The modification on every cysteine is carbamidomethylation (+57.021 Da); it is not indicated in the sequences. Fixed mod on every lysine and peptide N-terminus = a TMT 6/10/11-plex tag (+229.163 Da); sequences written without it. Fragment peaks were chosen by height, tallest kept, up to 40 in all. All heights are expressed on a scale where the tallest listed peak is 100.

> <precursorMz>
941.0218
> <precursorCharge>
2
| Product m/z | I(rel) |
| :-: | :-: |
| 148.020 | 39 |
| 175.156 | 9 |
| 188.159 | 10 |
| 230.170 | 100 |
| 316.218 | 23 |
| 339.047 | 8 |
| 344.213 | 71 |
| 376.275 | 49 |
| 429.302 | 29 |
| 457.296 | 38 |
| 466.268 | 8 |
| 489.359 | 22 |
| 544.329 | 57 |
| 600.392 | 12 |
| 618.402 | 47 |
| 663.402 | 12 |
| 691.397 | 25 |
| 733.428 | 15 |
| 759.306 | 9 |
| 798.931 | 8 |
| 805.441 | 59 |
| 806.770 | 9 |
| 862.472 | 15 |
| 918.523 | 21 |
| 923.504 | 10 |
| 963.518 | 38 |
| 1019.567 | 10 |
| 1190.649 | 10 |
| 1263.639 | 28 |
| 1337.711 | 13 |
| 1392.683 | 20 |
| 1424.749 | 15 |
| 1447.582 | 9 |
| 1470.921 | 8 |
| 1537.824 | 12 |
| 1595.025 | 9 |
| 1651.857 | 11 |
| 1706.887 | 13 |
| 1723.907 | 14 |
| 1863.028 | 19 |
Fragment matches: 376.275 -> y1 +K | 489.359 -> y2 +L | 618.402 -> y3 +E | 733.428 -> y4 +D | 862.472 -> y5 +E | 963.518 -> y6 +T | 1190.649 -> y8 +NI | 1337.711 -> y9 +F | 1424.749 -> y10 +S | 1537.824 -> y11 +L | 344.213 -> b1 +N | 457.296 -> b2 +L | 544.329 -> b3 +S | 691.397 -> b4 +F | 805.441 -> b5 +N | 918.523 -> b6 +I | 1019.567 -> b7 +T | 1263.639 -> b9 +ED | 1392.683 -> b10 +E | 600.392 -> y3-H2O | 316.218 -> a1 | 429.302 -> a2 | 663.402 -> a4 | 230.170 -> cleaved tag
Proposed sequence: NLSFNITEDELK
Match probability: 0.99
Molecular formula: C78[13C]8H139N17[15N]2O27; Calculated mass: 1880.0297 Da; Matched intensity: 79%; From protein: Nucleolin (Ncl, P09405); Location: 401-412; Taxon: Mus musculus; Neutral mass: 1880.029 Da; Stretches of unproven order: none

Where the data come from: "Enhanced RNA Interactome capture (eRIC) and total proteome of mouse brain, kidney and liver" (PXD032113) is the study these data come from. The sample analysed here came from Mus musculus. Ex vivo enhanced RNA interactome capture (eRIC) was used to define the RNA-bound proteomes of mouse brain, kidney and liver, comparing UV-crosslinked organ cryosections with non-crosslinked controls and with the total proteome input. Conditions of this sample: strain: C57BL/6J; genotype: wild type. Digestion enzyme: trypsin. The measurements were made on Orbitrap Fusion Lumos.